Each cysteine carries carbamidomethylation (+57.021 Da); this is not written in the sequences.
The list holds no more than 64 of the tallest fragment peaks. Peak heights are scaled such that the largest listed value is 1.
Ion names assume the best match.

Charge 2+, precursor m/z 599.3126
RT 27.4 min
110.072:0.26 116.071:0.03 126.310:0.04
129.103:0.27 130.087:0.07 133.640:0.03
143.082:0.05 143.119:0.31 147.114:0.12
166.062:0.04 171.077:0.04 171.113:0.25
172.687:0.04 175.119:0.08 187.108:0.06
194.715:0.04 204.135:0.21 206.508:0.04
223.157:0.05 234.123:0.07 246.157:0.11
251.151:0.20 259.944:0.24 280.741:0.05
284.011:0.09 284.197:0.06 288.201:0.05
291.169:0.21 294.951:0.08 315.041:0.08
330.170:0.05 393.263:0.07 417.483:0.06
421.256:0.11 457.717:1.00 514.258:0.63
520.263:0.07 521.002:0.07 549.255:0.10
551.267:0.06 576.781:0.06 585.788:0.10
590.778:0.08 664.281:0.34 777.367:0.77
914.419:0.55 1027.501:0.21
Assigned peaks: 147.114 (y1), 204.135 (y2), 291.169 (y3), 549.255 (y5), 664.281 (y6), 777.367 (y7), 914.419 (y8), 457.717 (y8++), 1027.501 (y9), 514.258 (y9++), 171.113 (b2), 284.197 (b3), 421.256 (b4), 129.103 (y1-H2O), 130.087 (y1-NH3), 187.108 (y2-NH3), 143.119 (a2), 393.263 (a4), 223.157 (int. IH-CO), 251.151 (int. IH), 110.072 (H immonium)
Rank 1: AVIHIDEQ(deam)SGK (confidence 99%)
Mods: deamidation on Q8
Formula: C51H84N14O19
Precursor error: +5.8 ppm
Intensity explained: 77%
Backbone bonds with an ion: 8 of 10
Protein: DNA-directed RNA polymerase III subunit RPC1 (POLR3A, O14802)
Residues: 1210-1220
Protein's organism: Homo sapiens
Precursor neutral mass: 1196.611 Da

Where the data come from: The sample was sourced from Homo sapiens. Digestion: trypsin. Tandem mass spectra were obtained by HCD.